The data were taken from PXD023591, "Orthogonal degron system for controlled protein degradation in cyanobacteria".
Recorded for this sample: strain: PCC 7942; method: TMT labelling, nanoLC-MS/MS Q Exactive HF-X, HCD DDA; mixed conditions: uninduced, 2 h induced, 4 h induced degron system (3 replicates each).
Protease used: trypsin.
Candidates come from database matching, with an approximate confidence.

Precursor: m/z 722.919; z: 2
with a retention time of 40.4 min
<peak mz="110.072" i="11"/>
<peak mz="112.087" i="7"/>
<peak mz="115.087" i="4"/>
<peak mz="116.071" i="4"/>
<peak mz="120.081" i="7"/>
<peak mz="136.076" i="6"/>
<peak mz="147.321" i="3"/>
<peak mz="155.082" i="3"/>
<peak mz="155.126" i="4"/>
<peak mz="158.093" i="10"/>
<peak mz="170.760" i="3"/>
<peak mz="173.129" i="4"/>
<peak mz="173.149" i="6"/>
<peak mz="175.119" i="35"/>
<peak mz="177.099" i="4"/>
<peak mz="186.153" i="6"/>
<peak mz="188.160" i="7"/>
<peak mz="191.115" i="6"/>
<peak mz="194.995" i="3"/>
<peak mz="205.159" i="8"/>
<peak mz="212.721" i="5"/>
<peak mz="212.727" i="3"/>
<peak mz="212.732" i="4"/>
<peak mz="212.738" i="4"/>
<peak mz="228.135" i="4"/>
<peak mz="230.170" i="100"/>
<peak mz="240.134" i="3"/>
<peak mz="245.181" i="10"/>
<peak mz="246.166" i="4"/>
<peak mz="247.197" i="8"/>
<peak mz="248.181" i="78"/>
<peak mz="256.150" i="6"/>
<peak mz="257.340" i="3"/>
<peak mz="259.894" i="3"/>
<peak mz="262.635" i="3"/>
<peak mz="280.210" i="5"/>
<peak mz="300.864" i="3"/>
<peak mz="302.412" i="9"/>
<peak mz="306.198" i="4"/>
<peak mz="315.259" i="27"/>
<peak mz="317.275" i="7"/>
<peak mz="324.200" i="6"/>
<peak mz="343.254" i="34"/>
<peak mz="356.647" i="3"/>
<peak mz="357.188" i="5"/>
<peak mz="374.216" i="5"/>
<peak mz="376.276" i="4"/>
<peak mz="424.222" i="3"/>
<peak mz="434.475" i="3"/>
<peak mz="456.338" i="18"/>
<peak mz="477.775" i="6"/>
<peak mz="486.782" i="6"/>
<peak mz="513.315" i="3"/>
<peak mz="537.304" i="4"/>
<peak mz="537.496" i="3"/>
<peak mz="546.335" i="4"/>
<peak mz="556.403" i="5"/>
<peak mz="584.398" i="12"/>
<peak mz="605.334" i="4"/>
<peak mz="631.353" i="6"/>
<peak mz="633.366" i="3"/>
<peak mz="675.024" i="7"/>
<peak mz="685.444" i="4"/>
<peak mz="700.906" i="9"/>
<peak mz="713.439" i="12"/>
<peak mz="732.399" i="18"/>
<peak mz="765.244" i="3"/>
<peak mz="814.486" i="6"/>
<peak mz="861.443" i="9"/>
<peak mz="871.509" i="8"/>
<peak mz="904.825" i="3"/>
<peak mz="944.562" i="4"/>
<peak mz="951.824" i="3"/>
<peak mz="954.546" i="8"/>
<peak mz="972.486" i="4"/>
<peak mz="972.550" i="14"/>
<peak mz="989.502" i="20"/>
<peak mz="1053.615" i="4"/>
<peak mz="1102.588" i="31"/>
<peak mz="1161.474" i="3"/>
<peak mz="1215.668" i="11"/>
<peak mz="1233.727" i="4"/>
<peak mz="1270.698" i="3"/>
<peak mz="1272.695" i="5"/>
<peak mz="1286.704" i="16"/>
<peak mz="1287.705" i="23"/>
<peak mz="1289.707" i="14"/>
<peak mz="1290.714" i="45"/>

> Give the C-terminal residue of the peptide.
Residue: arginine (R).

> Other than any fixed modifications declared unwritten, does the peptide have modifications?
Yes, namely a TMT 6/10/11-plex tag on the N-terminus.

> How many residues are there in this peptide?
It has 11 residues.

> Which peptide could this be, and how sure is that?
{"[+229.1629]-LLQETGTVQAR": 0.99}

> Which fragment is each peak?
imm. R-NH3 (112.087), y1-NH3 (158.093), y1 (175.119), whole tag (230.170), a1 (315.259), b1 (343.254), y3-NH3 (357.188), y3 (374.216), b2 (456.338), a3 (556.403), b3 (584.398), y6 (631.353), a4 (685.444), b4 (713.439), y7 (732.399), b5 (814.486), y8 (861.443), b6 (871.509), a7 (944.562), b7-H2O (954.546), b7 (972.550), y9 (989.502), b8-H2O (1053.615), y10 (1102.588)

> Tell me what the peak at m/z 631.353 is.
Assignment for m/z 631.353: y6, i.e. the last 6 residues (GTVQAR), charge 1+.

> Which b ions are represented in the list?
b1, b2, b3, b4, b5, b6 and b7.

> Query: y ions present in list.
y1, y3, y6, y7, y8, y9 and y10.